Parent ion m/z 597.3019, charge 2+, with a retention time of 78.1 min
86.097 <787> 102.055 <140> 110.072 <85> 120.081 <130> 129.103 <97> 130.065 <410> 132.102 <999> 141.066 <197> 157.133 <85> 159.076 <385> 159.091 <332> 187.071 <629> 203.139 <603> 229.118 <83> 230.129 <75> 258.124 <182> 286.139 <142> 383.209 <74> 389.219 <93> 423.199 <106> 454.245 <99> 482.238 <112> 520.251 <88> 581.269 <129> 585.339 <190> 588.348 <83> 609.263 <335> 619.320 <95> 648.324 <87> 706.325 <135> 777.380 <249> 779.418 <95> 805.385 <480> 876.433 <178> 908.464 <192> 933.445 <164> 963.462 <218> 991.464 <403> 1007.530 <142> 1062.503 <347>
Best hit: GEVEGHPVWAL [99%]
Modifications: none
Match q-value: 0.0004
From protein: Nuclear pore complex protein Nup93 (NUP93, Q8N1F7)
Position in protein: 311-321
Species: Homo sapiens
Precursor neutral mass: 1192.589 Da
Annotated peaks: 86.10 imm(L/I), 102.06 imm(E), 110.07 imm(H), 132.10 y(1), 159.08 a(2), 159.09 imm(W), 187.07 b(2), 203.14 y(2), 229.12 internal EV, 230.13 internal WA-CO, 258.12 internal WA, 286.14 b(3), 383.21 internal PVW, 389.22 y(3), 423.20 internal VEGH, 454.25 internal PVWA, 581.27 a(6), 585.34 y(5), 609.26 b(6), 779.42 y(7), 805.39 b(8), 908.46 y(8), 963.46 a(9), 991.46 b(9), 1007.53 y(9), 1062.50 b(10)

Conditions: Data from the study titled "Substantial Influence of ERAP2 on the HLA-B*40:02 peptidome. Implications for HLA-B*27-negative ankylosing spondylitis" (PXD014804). The sample material stems from Homo sapiens. Sample conditions: strain: HMy2.C1R transfected with HLA-B*40:02; material: B lymphoblastoid cells; extract: HLA class I-bound peptides (W6/32 immunoaffinity, acid elution). No protease was added before measurement. Fragmentation was carried out by HCD, with Q Exactive as the instrument.